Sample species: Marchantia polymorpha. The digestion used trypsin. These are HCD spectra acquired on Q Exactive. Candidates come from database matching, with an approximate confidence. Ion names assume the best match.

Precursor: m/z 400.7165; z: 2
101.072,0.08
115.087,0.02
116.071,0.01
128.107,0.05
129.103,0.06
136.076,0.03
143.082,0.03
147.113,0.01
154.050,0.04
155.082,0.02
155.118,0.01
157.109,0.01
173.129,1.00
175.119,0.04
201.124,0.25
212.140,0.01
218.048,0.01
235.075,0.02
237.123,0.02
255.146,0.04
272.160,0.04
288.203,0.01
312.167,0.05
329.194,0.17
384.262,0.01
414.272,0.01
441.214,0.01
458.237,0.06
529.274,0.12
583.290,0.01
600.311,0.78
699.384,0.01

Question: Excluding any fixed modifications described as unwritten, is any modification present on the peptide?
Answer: None to report.

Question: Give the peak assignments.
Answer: y1 at 175.12; y3 at 329.19; y4 at 458.24; y5 at 529.27; y6 at 600.31; y7 at 699.38; b2 at 201.12; b3 at 272.16; y1-H2O at 157.11; y2-NH3 at 255.15; y3-NH3 at 312.17; y4-NH3 at 441.21; y6-NH3 at 583.29; a2 at 173.13; internal AA-CO at 115.09; internal AA at 143.08; internal GP at 155.08

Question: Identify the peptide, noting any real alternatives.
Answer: TVAAEGPR (prob. 99%)

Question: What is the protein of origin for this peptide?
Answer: Mitochondrial carnitine/acylcarnitine carrier-like protein (Mp_7g16920, A0AAF6C0K1), residues 56 to 63; the same sequence is also encoded elsewhere (other genes: 1).

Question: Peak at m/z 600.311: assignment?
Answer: The annotation at m/z 600.311 is y6, which stands for the last 6 residues (AAEGPR), charge 1+.

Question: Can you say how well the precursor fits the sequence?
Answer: -0.5 ppm, based on a calculated m/z of 400.7167.

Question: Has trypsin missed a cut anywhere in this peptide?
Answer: Zero.